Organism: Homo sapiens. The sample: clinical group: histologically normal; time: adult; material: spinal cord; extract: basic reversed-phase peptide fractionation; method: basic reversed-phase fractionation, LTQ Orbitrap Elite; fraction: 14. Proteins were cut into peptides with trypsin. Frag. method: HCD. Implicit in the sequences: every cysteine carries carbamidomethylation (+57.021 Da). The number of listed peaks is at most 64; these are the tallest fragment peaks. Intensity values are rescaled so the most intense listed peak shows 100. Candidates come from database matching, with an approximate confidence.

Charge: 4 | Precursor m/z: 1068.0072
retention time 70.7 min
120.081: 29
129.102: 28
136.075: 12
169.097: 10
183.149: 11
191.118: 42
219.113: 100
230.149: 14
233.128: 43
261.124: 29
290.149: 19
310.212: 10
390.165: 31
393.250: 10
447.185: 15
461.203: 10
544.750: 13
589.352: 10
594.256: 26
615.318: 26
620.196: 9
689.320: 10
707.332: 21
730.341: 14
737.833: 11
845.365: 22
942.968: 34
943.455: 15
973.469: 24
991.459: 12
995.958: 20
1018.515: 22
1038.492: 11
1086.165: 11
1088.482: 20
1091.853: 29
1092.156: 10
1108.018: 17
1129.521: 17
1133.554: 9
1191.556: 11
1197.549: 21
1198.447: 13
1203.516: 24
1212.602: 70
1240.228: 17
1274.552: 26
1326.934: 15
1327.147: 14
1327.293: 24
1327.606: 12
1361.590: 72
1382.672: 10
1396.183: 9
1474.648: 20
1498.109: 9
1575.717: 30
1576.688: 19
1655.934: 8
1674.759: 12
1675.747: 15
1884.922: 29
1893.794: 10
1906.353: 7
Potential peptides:
1. FAAPYEGFICESDQTKPLSNQPIVTISADDKDDTANGPR picked at isotope +1 [0.90]
PTMs: only the fixed ones
Molecular formula: C184H283N49O66S
Theoretical neutral mass: 4267.0015 Da
Explained intensity: 66%
Order not fixed by the main ion series: F1-A2, P4-K16, P17-Q21, P22-V24, T34-R39
Annotation: 615.318 (y6), 730.341 (y7), 845.365 (y8), 973.469 (y9), 1088.482 (y10), 544.750 (y10++), 1203.516 (y11), 1274.552 (y12), 1361.590 (y13), 1474.648 (y14), 737.833 (y14++), 1575.717 (y15), 1884.922 (y18), 942.968 (y18++), 1212.602 (y23++), 1326.934 (y36+++), 219.113 (b2), 290.149 (b3), 1382.672 (y26-NH3++), 191.118 (a2), 169.097 (int(AP)), 230.149 (int(TK)), 233.128 (int(PY-CO)), 261.124 (int(PY)), 310.212 (int(PIV)), 390.165 (int(PYE)), 447.185 (int(PYEG)), 461.203 (int(APYE)), 594.256 (int(PYEGF)), 707.332 (int(PYEGFI)), 120.081 (imm(F)), 136.075 (imm(Y))